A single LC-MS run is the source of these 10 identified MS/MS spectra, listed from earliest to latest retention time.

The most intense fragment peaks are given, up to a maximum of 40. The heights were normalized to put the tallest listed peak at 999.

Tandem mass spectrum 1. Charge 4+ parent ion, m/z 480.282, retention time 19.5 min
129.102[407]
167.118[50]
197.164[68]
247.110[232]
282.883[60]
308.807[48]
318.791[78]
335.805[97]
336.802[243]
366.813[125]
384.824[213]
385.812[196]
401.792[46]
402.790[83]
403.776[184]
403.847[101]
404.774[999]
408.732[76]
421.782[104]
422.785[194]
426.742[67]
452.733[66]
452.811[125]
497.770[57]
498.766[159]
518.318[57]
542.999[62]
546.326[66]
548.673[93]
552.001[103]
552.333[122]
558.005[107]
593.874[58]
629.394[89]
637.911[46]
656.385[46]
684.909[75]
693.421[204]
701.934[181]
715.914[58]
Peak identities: 247.11 y2, 558.01 b14^3, 593.87 b9^2, 629.39 b10^2, 684.91 b11-17^2, 693.42 b11^2
Plausible peptides:
1. KIKKYRLQQAQKGTPM - 90%
Share of listed intensity explained: 14% | Residues the ladder does not order: K1-Q9, K12-T14, P15-M16

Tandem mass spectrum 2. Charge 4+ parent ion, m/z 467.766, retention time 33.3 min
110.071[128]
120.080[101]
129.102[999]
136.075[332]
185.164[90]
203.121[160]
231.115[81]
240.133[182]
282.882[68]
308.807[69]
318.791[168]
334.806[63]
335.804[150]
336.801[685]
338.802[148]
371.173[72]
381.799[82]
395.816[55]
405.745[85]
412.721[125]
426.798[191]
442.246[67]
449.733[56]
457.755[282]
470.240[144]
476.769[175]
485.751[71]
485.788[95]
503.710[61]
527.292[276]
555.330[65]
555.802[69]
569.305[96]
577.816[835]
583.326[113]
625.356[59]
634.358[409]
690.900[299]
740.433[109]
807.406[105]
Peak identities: 136.08 immonium Y, 203.12 int. MV-28, 231.12 int. MV, 240.13 b2-18, 371.17 b3-18, 412.72 y7^2, 470.24 b4-18, 476.77 y8^2, 527.29 y9^2, 569.31 y10-17^2, 577.82 y10^2, 583.33 b5-18, 625.36 y11-18^2, 634.36 y11^2, 690.90 y12^2, 740.43 y13^2, 807.41 y7-17
Plausible peptides:
1. EKMVIITTKSVSRYRG - 90%
Share of listed intensity explained: 48% | Residues the ladder does not order: E1-M3, S10-G16

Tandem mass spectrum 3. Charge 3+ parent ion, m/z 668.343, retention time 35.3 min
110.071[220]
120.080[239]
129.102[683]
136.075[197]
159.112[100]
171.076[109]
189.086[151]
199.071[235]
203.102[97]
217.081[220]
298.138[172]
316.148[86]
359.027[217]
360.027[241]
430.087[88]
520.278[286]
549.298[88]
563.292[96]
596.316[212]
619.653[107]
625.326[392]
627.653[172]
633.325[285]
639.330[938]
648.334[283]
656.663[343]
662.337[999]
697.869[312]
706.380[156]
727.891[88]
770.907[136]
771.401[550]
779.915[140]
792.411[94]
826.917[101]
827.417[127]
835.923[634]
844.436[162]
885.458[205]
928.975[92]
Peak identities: 120.08 immonium F, 136.08 immonium Y, 189.09 a2, 199.07 b2-18, 217.08 b2, 298.14 b3-18, 316.15 b3, 549.30 y5, 563.29 y14^3, 596.32 y15^3, 625.33 y16^3, 648.33 y11-17^2, 662.34 parent-18^3, 697.87 y12-17^2, 706.38 y12^2, 770.91 y13-18^2, 771.40 y13-17^2, 779.92 y13^2, 835.92 y14-17^2, 844.44 y14^2, 885.46 y15-17^2, 928.98 y16-17^2
Plausible peptides:
1. ESVEFVCKRGYRLSSRS - 90%
Share of listed intensity explained: 57% | Residues the ladder does not order: V6-R12, L13-S17

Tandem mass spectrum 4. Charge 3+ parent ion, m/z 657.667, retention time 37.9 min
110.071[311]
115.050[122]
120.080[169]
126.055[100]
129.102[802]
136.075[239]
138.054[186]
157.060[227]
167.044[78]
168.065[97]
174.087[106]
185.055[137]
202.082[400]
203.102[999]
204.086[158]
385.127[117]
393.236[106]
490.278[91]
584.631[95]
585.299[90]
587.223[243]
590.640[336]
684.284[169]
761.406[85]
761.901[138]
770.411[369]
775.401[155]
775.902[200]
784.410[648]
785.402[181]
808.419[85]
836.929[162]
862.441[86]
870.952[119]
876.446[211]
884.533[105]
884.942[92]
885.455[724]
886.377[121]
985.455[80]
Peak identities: 110.07 immonium H, 120.08 immonium F, 174.09 a2, 185.06 b2-17, 202.08 b2, 203.10 y2, 385.13 int. GCSH, 587.22 y6, 590.64 y17^3, 808.42 y15^2, 836.93 y16^2, 884.94 b17^2, 885.46 y17^2, 886.38 y9, 985.46 y10
Plausible peptides:
1. SNPGTFRILVGNKGCSHPS - 90%
Share of listed intensity explained: 46% | Residues the ladder does not order: S1-N2, T5-L9, G11-K13, G14-H17, P18-S19

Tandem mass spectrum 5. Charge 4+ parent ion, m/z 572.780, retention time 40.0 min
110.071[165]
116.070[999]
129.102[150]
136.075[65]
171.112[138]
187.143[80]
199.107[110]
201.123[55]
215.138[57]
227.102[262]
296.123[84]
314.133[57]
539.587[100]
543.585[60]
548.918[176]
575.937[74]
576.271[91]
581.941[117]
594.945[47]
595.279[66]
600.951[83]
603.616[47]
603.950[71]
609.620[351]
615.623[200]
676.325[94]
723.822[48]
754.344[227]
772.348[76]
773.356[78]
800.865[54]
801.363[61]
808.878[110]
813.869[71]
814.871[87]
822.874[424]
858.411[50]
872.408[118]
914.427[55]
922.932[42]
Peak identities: 110.07 immonium H, 116.07 y1, 136.08 immonium Y, 171.11 a2, 187.14 int. TL-28, 199.11 b2, 201.12 int. VT, 215.14 int. TL, 227.10 y2-17, 314.13 y3-17, 548.92 b14^3, 581.94 b15^3, 615.62 b16^3, 754.34 b13^2, 801.36 b7, 813.87 b14-18^2, 822.87 b14^2, 872.41 b15^2, 914.43 b16-17^2, 922.93 b16^2
Plausible peptides:
1. TPTEKDEYACRVNHVTLSQP - 90%
Share of listed intensity explained: 66% | Residues the ladder does not order: T1-P2, T3-E7, Y8-N13, L17-Q19

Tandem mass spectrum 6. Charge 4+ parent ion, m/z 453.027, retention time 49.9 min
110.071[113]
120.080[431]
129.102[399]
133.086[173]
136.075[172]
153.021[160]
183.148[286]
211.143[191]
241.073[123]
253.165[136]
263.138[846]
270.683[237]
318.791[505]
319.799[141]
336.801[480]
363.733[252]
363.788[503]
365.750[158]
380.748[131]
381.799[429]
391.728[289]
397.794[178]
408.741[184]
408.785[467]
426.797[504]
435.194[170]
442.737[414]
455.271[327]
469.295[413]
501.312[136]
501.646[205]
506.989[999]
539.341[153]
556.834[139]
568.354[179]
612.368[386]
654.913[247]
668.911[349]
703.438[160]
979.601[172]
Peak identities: 120.08 immonium F, 253.17 b2-17, 263.14 y2, 455.27 b4, 568.35 b5, 612.37 b11^2, 668.91 y12-18^2
Plausible peptides:
1. LRQGIVQRSGKPLLPF - 90%
Share of listed intensity explained: 22% | Residues the ladder does not order: L1-G4, V6-K11, P12-L14, P15-F16

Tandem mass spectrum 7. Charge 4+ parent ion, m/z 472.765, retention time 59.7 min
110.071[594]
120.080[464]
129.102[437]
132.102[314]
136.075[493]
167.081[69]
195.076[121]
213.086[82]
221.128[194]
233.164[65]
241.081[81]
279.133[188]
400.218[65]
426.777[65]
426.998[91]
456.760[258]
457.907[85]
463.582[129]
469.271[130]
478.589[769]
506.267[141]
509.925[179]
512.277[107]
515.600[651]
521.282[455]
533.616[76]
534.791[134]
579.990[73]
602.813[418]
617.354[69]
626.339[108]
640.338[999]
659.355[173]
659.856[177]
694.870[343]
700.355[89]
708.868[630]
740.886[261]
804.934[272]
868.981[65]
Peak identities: 110.07 immonium H, 132.10 y1, 469.27 b7^2, 515.60 b12^3, 534.79 b8^2, 640.34 b10^2, 700.36 b11-17^2, 708.87 b11^2
Plausible peptides:
1. ERPRLWVMPNHQVLL - 90%
Share of listed intensity explained: 35% | Residues the ladder does not order: E1-V7, P9-N10, V13-L14

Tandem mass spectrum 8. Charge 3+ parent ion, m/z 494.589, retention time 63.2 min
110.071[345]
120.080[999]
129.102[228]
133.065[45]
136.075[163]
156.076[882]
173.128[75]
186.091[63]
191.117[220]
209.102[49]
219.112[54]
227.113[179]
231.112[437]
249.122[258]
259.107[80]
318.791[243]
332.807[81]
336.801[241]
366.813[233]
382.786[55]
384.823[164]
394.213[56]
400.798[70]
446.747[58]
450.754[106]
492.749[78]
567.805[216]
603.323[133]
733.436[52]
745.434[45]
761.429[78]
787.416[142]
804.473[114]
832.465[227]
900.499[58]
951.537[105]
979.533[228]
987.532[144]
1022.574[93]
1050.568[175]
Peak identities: 110.07 immonium H, 120.08 immonium F, 136.08 immonium Y, 156.08 y1, 191.12 int. FA-28, 209.10 y2-18, 219.11 int. FA, 227.11 y2, 249.12 a2, 259.11 b2-18, 394.21 y6^2, 450.75 y7^2, 567.81 y9^2, 603.32 y10^2, 787.42 y6, 900.50 y7, 987.53 y8
Plausible peptides:
1. EFAFSLYRQLAH - 99%
Share of listed intensity explained: 56% | Residues the ladder does not order: E1-F2, Y7-L10

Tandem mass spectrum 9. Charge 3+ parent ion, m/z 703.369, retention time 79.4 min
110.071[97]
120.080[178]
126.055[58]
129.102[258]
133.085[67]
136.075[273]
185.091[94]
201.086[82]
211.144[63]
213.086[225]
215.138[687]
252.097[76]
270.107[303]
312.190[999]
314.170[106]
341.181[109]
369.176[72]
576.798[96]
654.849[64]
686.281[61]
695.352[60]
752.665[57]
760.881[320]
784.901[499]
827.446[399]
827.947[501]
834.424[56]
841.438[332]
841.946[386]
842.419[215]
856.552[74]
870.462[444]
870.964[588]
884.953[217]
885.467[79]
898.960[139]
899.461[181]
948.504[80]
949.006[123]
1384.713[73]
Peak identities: 120.08 immonium F, 136.08 immonium Y, 185.09 a2, 211.14 int. IP, 213.09 b2, 215.14 y2, 252.10 b3-18, 270.11 b3, 312.19 y3, 341.18 a4, 369.18 b4, 760.88 b13^2, 842.42 b14^2, 870.46 y14^2, 870.96 y14^2 isotope, 898.96 b15^2, 899.46 b15^2 isotope, 948.50 y16^2, 949.01 y16^2 isotope
Plausible peptides:
1. DPGVPAYRFVRFDYIPPV - 90%
Share of listed intensity explained: 59% | Residues the ladder does not order: D1-P2, P5-D13, P17-V18

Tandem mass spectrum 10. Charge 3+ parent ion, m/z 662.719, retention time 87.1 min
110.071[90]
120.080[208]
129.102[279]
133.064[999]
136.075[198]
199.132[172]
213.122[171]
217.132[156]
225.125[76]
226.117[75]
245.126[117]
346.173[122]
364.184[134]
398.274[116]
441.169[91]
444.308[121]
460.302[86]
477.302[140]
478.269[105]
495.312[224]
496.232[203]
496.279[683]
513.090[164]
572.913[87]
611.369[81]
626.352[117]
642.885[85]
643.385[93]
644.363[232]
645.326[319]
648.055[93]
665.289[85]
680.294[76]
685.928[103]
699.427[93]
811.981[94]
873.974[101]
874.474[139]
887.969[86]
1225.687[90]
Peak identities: 120.08 immonium F, 346.17 y3-18, 364.18 y3, 398.27 b4, 642.89 b11^2, 643.39 b11^2 isotope, 699.43 b12^2, 811.98 b14^2
Plausible peptides:
1. IGKVVLELERFLPQPFT - 90%
Share of listed intensity explained: 14% | Residues the ladder does not order: I1-V4, V5-F11, P13-Q14, P15-T17

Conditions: Derived from Homo sapiens. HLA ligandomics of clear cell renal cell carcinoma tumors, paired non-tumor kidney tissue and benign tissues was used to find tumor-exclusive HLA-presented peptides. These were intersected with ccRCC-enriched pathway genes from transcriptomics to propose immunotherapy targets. These peptides were analyzed without prior protease digestion. Setup: LTQ Orbitrap, HCD.